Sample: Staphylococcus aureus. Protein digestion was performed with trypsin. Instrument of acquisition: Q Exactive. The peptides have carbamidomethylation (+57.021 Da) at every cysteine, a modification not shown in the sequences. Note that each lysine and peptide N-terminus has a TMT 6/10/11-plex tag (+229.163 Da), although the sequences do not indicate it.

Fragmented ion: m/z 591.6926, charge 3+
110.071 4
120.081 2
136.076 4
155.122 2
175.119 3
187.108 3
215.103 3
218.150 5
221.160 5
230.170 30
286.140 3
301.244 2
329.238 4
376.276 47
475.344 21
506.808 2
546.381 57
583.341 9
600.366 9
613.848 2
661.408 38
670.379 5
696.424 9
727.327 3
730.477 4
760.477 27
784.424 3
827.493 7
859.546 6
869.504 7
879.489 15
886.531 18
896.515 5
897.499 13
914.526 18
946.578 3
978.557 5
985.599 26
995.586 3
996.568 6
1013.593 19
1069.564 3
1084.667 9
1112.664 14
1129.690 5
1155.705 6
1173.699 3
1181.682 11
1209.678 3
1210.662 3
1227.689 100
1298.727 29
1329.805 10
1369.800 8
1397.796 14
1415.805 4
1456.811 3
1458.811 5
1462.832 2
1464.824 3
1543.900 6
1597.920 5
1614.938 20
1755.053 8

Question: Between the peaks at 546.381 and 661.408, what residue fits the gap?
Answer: That is a gap of 115.027, so it matches aspartate (D) (residue mass 115.027).

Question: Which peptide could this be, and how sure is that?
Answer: VDRLNSVVDAVK (firm)

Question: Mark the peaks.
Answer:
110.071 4 n/a
120.081 2 n/a
136.076 4 n/a
155.122 2 n/a
175.119 3 n/a
187.108 3 internal SV
215.103 3 internal VD
218.150 5 n/a
221.160 5 n/a
230.170 30 tag ion
286.140 3 internal VDA
301.244 2 a1
329.238 4 b1
376.276 47 y1
475.344 21 y2
506.808 2 n/a
546.381 57 y3
583.341 9 b3-NH3
600.366 9 b3
613.848 2 n/a
661.408 38 y4
670.379 5 n/a
696.424 9 b4-NH3
727.327 3 n/a
730.477 4 n/a
760.477 27 y5
784.424 3 n/a
827.493 7 b5
859.546 6 y6
869.504 7 n/a
879.489 15 n/a
886.531 18 a6
896.515 5 b6-H2O
897.499 13 b6-NH3
914.526 18 b6
946.578 3 y7
978.557 5 n/a
985.599 26 a7
995.586 3 b7-H2O
996.568 6 b7-NH3
1013.593 19 b7
1069.564 3 n/a
1084.667 9 a8
1112.664 14 b8
1129.690 5 n/a
1155.705 6 n/a
1173.699 3 y9
1181.682 11 n/a
1209.678 3 b9-H2O
1210.662 3 b9-NH3
1227.689 100 b9
1298.727 29 b10
1329.805 10 y10
1369.800 8 a11
1397.796 14 b11
1415.805 4 n/a
1456.811 3 n/a
1458.811 5 n/a
1462.832 2 n/a
1464.824 3 n/a
1543.900 6 n/a
1597.920 5 n/a
1614.938 20 n/a
1755.053 8 n/a

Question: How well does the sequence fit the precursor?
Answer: -0.1 ppm, based on a calculated m/z of 591.6927.

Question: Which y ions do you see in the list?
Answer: y1, y2, y3, y4, y5, y6, y7, y9 and y10.

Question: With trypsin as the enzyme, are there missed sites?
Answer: No cut occurred after R3, so the count is 1.